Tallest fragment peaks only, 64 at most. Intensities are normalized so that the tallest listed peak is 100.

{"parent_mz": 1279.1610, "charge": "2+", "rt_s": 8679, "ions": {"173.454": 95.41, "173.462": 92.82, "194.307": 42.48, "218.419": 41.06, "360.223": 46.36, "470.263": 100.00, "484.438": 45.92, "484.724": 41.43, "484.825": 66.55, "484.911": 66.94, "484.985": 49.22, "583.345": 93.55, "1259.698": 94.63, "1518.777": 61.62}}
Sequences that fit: {"AGVEIIAQQEGSDPAAVIYDAVAAAK": "toss-up, 60%"}
Precursor neutral mass: 2556.307 Da
Marked peaks:
360.223,y4
470.263,b5
583.345,b6
1259.698,y13
1518.777,y16

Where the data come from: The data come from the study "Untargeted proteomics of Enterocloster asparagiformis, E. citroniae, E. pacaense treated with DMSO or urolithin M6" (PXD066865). For digestion, trypsin was used. Note that the instrument was Orbitrap Fusion.